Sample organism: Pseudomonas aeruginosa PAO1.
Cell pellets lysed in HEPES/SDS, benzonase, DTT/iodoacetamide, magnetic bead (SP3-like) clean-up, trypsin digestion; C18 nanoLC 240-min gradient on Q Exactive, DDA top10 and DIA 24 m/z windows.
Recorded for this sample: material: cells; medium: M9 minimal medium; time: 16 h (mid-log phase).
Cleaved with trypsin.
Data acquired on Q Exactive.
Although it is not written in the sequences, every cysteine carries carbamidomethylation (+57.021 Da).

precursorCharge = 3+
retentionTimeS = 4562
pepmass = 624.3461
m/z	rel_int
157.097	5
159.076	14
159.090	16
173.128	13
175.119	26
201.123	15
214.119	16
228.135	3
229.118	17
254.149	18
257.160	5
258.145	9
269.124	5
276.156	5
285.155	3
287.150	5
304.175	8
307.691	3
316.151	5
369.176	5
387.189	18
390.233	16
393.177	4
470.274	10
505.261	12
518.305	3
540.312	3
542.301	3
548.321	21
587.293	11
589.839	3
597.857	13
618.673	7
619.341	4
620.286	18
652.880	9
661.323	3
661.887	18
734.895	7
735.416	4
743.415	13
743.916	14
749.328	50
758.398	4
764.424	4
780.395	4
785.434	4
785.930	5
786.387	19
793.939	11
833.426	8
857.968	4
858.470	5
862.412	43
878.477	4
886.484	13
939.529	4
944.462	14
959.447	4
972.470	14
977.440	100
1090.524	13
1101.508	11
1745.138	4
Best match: VGGATYQVPVEVRPSRR 99%
Elemental formula: C81H135N27O24; Explained intensity: 27%; Bond coverage: 9 of 16; From protein: Small ribosomal subunit protein uS7 (rpsG, Q9HWD1); Location: 80-96; Neutral mass: 1870.016 Da
Peak assignments:
  157.097 b2+
  175.119 y1+
  214.119 b3+
  257.160 a4+
  285.155 b4+
  393.177 int TYQ
  548.321 y9++
  597.857 y10++
  618.673 precursor-NH3+++
  652.880 y11-H2O++
  661.887 y11++
  734.895 y12-NH3++
  743.415 y12++
  743.916 y12++ 13C
  785.434 y13-NH3++
  785.930 y13-NH3++ 13C
  793.939 y13++
  857.968 y15++
  858.470 y15++ 13C
  886.484 y16++
Apparently also in the isolation window: ASIDIEDDGSVK, 2+, precursor 624.80. Ions: b2+ 159.076, b4+ 387.189, y4+ 390.233, y5+ 505.261, y6+ 620.286, y7+ 749.328, y8+ 862.412, y9+ 977.440, y10+ 1090.524